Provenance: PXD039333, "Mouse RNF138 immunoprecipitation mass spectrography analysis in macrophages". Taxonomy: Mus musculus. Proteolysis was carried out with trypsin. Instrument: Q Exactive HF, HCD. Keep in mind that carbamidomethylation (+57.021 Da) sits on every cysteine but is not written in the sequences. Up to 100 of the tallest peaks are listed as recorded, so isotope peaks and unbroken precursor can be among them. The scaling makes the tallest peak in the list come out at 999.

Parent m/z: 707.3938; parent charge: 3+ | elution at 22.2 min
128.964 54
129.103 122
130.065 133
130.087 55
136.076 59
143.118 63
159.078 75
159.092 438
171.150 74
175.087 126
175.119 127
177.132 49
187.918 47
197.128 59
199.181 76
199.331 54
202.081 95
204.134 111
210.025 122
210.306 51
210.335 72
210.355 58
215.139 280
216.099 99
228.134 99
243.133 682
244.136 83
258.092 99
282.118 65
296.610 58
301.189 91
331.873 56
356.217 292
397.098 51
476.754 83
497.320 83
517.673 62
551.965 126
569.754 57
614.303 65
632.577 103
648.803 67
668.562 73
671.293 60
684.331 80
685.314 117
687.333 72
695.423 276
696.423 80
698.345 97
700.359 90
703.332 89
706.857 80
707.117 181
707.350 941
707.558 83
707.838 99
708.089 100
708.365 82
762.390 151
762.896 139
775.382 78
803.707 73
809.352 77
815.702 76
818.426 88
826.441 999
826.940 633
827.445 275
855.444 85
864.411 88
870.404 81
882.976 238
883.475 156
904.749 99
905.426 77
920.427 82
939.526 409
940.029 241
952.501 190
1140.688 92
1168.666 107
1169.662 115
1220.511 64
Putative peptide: IELLPSRPYVPCPTPPRK [90%]
Mods: only the fixed ones | Calculated mass: 2119.1612 Da | Explained intensity: 47% | Bonds covered: 7 of 17 | Protein match: AT-rich interactive domain-containing protein 1A (Arid1a, A2BH40) | Measured neutral mass: 2119.160 Da
Labelled peaks: y4 (497.320) | y6 (695.423) | y7 (855.444) | y8 (952.501) | y8^2+ (476.754) | y14^2+ (826.441) | y15^2+ (882.976) | y16^2+ (939.526) | b2 (243.133) | b3 (356.217) | b10 (1168.666) | y1-H2O (129.103) | y1-NH3 (130.087) | a2 (215.139) | int. VP (197.128) | int. PC (258.092) | imm Y (136.076) | b2 M+1 (244.136) | y6 M+1 (696.423) | y14^2+ M+1 (826.940) | y14^2+ M+2 (827.445) | y15^2+ M+1 (883.475) | y16^2+ M+1 (940.029) | b10 M+1 (1169.662)